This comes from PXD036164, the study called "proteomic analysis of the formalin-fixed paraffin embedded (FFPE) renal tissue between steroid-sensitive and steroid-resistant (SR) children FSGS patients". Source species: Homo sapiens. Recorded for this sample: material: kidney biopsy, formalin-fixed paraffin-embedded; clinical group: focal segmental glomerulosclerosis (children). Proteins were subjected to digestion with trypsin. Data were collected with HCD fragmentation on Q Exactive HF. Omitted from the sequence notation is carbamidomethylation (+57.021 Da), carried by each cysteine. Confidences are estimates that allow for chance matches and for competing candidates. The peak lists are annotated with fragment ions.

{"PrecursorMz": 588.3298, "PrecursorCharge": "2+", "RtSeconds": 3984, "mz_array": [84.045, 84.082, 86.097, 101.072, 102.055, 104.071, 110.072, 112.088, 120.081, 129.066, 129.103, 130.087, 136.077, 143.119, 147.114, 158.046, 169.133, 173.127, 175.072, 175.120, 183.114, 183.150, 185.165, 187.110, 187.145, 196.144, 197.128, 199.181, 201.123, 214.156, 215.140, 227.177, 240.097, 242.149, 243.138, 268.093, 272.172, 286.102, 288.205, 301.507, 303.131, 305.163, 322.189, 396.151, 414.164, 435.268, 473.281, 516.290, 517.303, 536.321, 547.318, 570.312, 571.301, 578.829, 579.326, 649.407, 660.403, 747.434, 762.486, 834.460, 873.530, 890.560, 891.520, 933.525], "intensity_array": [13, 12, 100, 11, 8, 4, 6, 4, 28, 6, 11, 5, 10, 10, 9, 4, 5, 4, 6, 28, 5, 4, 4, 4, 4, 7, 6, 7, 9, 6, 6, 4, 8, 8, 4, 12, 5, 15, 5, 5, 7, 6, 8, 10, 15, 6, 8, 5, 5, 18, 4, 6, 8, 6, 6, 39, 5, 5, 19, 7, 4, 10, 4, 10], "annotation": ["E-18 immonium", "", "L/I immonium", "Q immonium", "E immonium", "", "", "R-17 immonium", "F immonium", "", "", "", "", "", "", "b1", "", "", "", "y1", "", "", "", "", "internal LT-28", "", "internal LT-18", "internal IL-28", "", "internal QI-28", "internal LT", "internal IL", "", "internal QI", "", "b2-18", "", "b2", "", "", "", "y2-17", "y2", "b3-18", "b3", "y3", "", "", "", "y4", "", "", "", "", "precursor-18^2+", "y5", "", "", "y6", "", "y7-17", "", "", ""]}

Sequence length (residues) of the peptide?
The peptide has 9 residues.

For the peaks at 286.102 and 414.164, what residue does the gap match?
The difference is 128.062, which corresponds to glutamine (Q), residue mass 128.059.

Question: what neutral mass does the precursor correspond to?
From (m/z − 1.00728) × 2 we get 1174.645 Da.

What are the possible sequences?
(fo)-EQQILTLFR (0.90)

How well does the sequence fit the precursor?
Theoretical m/z = 588.3246, thus error = +8.9 ppm.

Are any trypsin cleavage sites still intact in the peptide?
None present.

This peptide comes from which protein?
Endoribonuclease LACTB2 (LACTB2, Q53H82), residues 221 to 229.